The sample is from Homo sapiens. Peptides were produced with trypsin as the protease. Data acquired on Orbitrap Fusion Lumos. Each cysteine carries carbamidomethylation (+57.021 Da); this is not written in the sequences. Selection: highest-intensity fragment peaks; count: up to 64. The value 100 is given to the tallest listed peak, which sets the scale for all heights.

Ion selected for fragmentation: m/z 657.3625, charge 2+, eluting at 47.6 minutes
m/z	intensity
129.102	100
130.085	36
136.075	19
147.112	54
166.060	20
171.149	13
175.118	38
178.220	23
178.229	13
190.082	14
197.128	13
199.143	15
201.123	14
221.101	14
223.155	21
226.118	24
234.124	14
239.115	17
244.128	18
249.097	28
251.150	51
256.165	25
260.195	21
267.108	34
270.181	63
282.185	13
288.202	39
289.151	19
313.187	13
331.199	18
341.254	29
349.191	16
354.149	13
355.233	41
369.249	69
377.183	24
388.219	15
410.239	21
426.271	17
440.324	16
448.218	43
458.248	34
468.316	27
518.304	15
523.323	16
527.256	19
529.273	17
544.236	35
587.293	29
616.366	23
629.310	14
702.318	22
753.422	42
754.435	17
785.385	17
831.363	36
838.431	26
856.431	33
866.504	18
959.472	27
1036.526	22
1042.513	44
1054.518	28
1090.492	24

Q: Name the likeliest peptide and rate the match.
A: [Gln->pyro-Glu]-QPAPAIHSAPTIK
Confidence: very strong, 98%

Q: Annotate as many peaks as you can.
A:
* 147.11 = y1 +K
* 260.20 = y2 +I
* 616.37 = y6
* 753.42 = y7 +H
* 866.50 = y8 +I
* 377.18 = b4
* 448.22 = b5 +A
* 785.39 = b8 +IHS
* 856.43 = b9 +A
* 1054.52 = b11 +PT
* 129.10 = y1-H2O
* 130.09 = y1-NH3
* 838.43 = b9-H2O
* 1036.53 = b11-H2O

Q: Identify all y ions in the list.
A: y1, y2, y6, y7 and y8.

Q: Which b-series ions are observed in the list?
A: b4, b5, b8, b9 and b11.

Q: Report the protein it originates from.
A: HEAT repeat-containing protein 5B (HEATR5B, Q9P2D3), residues 2053 to 2065.